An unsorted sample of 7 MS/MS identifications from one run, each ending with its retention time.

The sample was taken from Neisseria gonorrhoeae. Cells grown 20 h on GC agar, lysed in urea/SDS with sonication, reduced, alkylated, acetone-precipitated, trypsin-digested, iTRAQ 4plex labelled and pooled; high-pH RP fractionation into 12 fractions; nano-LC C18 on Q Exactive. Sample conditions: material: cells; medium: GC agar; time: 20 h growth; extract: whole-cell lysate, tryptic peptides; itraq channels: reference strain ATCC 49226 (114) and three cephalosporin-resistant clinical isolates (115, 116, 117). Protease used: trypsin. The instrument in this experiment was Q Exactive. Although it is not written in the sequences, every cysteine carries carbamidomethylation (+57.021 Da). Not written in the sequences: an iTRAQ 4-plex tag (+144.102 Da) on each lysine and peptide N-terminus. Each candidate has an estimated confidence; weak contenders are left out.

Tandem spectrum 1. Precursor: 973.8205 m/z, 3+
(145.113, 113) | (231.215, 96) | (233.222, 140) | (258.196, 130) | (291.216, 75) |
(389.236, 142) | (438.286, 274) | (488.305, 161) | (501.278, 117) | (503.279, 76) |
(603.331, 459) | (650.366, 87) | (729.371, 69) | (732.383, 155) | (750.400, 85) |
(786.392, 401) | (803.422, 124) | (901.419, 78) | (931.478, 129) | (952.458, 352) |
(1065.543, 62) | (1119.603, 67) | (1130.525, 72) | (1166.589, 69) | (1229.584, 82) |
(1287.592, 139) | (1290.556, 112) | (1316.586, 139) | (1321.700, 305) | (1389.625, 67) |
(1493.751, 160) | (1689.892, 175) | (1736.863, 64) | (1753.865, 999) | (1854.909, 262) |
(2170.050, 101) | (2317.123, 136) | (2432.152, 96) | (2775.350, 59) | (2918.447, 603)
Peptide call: LMVDFSDITPYGDTTAQNRPDFK (very strong, 99%)
Assigned peaks: b(1) at 258.196, y(1) at 291.216, b(2) at 389.236, y(2) at 438.286, b(3) at 488.305, b(4) at 603.331, y(4) at 650.366, b(5)-H2O at 732.383, b(5) at 750.400, b(7) at 952.458, b(8) at 1065.543, y(8) at 1119.603, b(9) at 1166.589, y(10) at 1321.700, y(12) at 1493.751, y(14) at 1753.865, y(15) at 1854.909, y(18) at 2170.050, y(19) at 2317.123, y(20) at 2432.152
Eluted at 84.5 min

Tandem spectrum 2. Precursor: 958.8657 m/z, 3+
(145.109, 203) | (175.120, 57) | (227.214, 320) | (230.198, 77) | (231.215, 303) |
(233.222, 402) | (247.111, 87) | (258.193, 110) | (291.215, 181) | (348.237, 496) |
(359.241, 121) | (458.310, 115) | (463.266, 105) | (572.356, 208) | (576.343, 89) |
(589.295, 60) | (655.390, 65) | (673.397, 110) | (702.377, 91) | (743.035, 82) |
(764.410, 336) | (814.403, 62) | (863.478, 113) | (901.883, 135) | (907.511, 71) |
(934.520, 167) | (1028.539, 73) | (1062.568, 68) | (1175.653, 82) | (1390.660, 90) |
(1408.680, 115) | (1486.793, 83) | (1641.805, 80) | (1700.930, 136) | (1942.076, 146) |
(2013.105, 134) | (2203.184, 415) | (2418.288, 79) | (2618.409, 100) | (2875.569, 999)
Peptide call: LTVNTPAEEKDTLLQAVGMLNGK (strong, 90%)
Assigned peaks: intact tag at 145.109, a(1) at 230.198, b(1) at 258.193, y(1) at 291.215, y(2) at 348.237, b(2) at 359.241, b(3) at 458.310, b(4) at 572.356, b(5)-H2O at 655.390, b(5) at 673.397, PAEEKD internal at 814.403, b(14)(2+) at 907.511, b(11) at 1486.793, b(13) at 1700.930, b(15) at 1942.076, b(16) at 2013.105
Eluted at 100.7 min

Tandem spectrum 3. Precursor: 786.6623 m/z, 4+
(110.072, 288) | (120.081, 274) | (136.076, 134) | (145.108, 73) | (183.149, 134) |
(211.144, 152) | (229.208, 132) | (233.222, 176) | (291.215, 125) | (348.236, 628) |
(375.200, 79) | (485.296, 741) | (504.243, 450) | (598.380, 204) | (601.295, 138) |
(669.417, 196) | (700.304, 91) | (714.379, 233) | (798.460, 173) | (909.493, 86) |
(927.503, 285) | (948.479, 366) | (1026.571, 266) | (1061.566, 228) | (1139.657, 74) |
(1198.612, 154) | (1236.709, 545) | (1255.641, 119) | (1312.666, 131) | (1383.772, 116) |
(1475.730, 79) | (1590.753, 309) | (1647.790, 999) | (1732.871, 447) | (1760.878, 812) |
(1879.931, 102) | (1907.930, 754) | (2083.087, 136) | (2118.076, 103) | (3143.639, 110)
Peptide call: TEEPIAYLHGGYDGIFPLVEEALHGK (very strong, 99%)
Assigned peaks: imm. H at 110.072, imm. F at 120.081, imm. Y at 136.076, intact tag at 145.108, PI-CO internal at 183.149, PI internal at 211.144, y(1) at 291.215, y(2) at 348.236, b(2) at 375.200, y(3) at 485.296, b(3) at 504.243, y(4) at 598.380, b(4) at 601.295, y(5) at 669.417, b(5) at 714.379, y(6) at 798.460, y(7)-H2O at 909.493, y(7) at 927.503, b(7) at 948.479, y(8) at 1026.571, b(8) at 1061.566, y(9) at 1139.657, y(10) at 1236.709, b(10) at 1255.641, b(11) at 1312.666, y(11) at 1383.772, b(12) at 1475.730, b(13) at 1590.753, b(14) at 1647.790, a(15) at 1732.871, b(15) at 1760.878, a(16) at 1879.931, b(16) at 1907.930, y(18) at 2083.087, b(18) at 2118.076, prec at 3143.639
Eluted at 115.4 min

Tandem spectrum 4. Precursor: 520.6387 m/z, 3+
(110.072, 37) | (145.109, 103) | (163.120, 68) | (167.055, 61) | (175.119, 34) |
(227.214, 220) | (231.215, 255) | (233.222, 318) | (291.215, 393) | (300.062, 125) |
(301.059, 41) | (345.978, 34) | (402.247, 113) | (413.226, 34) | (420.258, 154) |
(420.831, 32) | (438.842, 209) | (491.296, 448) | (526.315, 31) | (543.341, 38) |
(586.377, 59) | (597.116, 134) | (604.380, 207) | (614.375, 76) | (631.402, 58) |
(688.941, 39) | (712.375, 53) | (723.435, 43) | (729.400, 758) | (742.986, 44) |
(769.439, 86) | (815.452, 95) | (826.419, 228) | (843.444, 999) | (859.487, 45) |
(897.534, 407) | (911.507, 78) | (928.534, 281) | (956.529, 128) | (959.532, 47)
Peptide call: RELADNIIAEK (very strong, 99%)
Assigned peaks: intact tag at 145.109, y(1) at 291.215, y(2)-H2O at 402.247, b(2)-NH3 at 413.226, y(2) at 420.258, y(3) at 491.296, b(3)-NH3 at 526.315, b(3) at 543.341, a(4) at 586.377, y(4) at 604.380, b(4) at 614.375, b(5)-NH3 at 712.375, b(5) at 729.400, a(6) at 815.452, b(6)-NH3 at 826.419, b(6) at 843.444, a(7) at 928.534, b(7) at 956.529
Eluted at 45.6 min

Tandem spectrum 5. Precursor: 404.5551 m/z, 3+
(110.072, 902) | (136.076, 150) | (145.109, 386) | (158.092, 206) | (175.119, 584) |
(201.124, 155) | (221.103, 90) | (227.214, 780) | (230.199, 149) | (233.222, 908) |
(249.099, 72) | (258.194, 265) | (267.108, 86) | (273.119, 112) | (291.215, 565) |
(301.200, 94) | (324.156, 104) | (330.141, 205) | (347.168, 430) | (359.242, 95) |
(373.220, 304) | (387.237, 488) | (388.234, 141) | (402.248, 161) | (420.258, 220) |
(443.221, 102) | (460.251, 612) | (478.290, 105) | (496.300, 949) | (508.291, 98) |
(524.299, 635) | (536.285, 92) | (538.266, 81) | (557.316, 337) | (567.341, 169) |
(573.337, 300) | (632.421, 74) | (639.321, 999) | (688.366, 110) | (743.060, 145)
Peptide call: IEHDLLGDR (very strong, 99%)
Assigned peaks: imm. H at 110.072, intact tag at 145.109, y(1)-NH3 at 158.092, y(1) at 175.119, a(1) at 230.199, EH-H2O internal at 249.099, b(1) at 258.194, EH internal at 267.108, y(2)-NH3 at 273.119, y(3)-NH3 at 330.141, y(3) at 347.168, a(2) at 359.242, b(2) at 387.237, y(4)-NH3 at 443.221, y(4) at 460.251, a(3) at 496.300, b(3) at 524.299, y(5) at 573.337, b(4) at 639.321, y(6) at 688.366
Eluted at 44.1 min

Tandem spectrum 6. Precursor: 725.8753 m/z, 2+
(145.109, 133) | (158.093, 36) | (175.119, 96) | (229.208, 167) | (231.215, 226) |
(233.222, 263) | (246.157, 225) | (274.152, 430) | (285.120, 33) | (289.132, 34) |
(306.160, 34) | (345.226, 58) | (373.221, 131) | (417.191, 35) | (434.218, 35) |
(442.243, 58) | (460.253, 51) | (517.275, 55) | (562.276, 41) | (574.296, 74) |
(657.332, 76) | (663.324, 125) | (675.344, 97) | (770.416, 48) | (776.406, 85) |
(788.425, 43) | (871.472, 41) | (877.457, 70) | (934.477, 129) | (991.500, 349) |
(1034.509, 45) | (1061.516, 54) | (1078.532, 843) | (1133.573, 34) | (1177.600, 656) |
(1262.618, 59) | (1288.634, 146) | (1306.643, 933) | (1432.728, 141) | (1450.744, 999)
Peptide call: EVSGGTITQQMR (very strong, 99%)
Assigned peaks: intact tag at 145.109, y(1)-NH3 at 158.093, y(1) at 175.119, a(1) at 246.157, b(1) at 274.152, y(2)-NH3 at 289.132, y(2) at 306.160, a(2) at 345.226, b(2) at 373.221, y(3)-NH3 at 417.191, y(3) at 434.218, b(3)-H2O at 442.243, b(3) at 460.253, b(4) at 517.275, y(4) at 562.276, b(5) at 574.296, b(6)-H2O at 657.332, y(5) at 663.324, b(6) at 675.344, b(7)-H2O at 770.416, y(6) at 776.406, b(7) at 788.425, b(8)-H2O at 871.472, y(7) at 877.457, y(8) at 934.477, y(9) at 991.500, y(10) at 1078.532, y(11) at 1177.600, prec at 1450.744
Eluted at 37.8 min

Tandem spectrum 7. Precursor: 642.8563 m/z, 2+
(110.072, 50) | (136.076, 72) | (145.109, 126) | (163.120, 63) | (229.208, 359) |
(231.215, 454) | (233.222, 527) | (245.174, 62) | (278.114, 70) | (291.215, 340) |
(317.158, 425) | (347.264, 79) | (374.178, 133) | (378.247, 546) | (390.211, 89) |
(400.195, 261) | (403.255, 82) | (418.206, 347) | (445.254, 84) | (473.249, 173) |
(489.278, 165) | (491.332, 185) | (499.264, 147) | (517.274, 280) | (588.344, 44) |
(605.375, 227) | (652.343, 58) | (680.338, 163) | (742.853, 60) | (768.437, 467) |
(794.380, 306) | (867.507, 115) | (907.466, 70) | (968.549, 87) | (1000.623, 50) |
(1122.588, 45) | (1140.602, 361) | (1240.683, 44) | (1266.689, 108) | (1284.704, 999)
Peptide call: GDTVYNISK (very strong, 99%)
Assigned peaks: imm. Y at 136.076, intact tag at 145.109, YN internal at 278.114, y(1) at 291.215, b(2) at 317.158, y(2) at 378.247, a(3) at 390.211, b(3)-H2O at 400.195, b(3) at 418.206, a(4) at 489.278, y(3) at 491.332, b(4)-H2O at 499.264, b(4) at 517.274, y(4)-NH3 at 588.344, y(4) at 605.375, a(5) at 652.343, b(5) at 680.338, y(5) at 768.437, b(6) at 794.380, y(6) at 867.507, b(7) at 907.466, y(7) at 968.549, prec at 1284.704
Eluted at 38.0 min